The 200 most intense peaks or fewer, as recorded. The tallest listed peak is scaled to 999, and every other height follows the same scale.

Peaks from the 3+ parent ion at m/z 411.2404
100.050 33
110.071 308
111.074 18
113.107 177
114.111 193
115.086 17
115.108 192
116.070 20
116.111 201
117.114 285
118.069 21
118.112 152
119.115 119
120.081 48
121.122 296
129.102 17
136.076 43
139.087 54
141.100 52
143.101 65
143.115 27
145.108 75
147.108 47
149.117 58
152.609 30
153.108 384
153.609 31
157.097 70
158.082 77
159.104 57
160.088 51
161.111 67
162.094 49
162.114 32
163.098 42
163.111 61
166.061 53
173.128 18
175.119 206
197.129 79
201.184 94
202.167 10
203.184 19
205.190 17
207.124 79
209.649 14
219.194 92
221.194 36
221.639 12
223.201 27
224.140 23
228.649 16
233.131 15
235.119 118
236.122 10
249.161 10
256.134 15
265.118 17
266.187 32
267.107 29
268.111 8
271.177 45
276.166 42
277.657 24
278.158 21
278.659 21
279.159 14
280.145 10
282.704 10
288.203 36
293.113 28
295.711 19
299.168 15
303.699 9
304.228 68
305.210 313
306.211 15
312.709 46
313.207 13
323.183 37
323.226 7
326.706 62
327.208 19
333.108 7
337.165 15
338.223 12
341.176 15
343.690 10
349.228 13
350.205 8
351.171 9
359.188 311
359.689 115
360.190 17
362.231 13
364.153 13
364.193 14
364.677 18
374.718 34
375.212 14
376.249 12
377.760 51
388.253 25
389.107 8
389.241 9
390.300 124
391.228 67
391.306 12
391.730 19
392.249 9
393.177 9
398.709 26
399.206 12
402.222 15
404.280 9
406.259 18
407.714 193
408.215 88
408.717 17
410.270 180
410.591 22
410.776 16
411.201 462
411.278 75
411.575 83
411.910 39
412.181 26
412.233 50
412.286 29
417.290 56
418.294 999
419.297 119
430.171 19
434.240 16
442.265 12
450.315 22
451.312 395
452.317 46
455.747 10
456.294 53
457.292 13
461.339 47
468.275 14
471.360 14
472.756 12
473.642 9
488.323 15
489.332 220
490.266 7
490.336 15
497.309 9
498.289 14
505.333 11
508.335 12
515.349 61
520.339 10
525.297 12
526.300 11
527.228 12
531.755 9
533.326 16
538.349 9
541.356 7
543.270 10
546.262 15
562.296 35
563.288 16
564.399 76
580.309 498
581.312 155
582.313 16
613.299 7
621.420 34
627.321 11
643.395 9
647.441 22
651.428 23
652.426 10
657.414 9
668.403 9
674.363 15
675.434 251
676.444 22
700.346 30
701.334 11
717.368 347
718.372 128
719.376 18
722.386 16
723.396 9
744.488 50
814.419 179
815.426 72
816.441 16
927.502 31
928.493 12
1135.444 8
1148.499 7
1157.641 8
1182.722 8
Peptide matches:
- [+304.2054]-LPHEYIR	secure, 99%
Molecular formula: C50[13C]7H90N15[15N]O14; Monoisotopic mass: 1230.7028 Da; Bond coverage: 6 of 6; Protein match: Shikimate dehydrogenase (NADP(+)) (PHATRDRAFT_45535, B7FY07); Protein positions: 549-555; Stretches of unproven order: none
Annotated peaks: 418.294 (b1), 580.309 (y4), 717.368 (y5), 305.210 (whole tag), 359.188 (y5++), 110.071 (immonium H), 121.122 (tag reporter), 117.114 (tag reporter), 175.119 (y1), 116.111 (tag reporter), 114.111 (tag reporter), 407.714 (y6++), 115.108 (tag reporter), 814.419 (y6), 113.107 (tag reporter), 581.312 (y4 isotope), 118.112 (tag reporter), 718.372 (y5 isotope), 390.300 (a1), 119.115 (tag reporter), 419.297 (b1 isotope), 235.119 (PH internal), 359.689 (y5++ isotope), 408.215 (y6++ isotope), 207.124 (PH-CO internal), 815.426 (y6 isotope), 391.228 (b4++), 326.706 (b3++), 515.349 (b2), 271.177 (y2-NH3), 136.076 (immonium Y), 288.203 (y2), 562.296 (y4-H2O), 700.346 (y5-NH3), 267.107 (HE internal), 293.113 (EY internal), 398.709 (y6-H2O++), 430.171 (HEY internal), 327.208 (b3++ isotope), 391.730 (b4++ isotope), 719.376 (y5 2nd isotope), 111.074 (immonium H isotope), 408.717 (y6++ 2nd isotope), 360.190 (y5++ 2nd isotope), 265.118 (EY-CO internal), 582.313 (y4 2nd isotope), 563.288 (y4-NH3), 434.240 (y3-NH3), 306.211 (whole tag isotope), 472.756 (b5++), 391.306 (a1 isotope), 527.228 (PHEY internal), 236.122 (PH internal isotope), 268.111 (HE internal isotope)

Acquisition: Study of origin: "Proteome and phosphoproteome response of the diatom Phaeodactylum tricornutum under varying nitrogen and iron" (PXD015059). The sample derives from Phaeodactylum tricornutum. Recorded for this sample: material: cells. Digestion enzyme: trypsin. Acquired on LTQ Orbitrap Velos.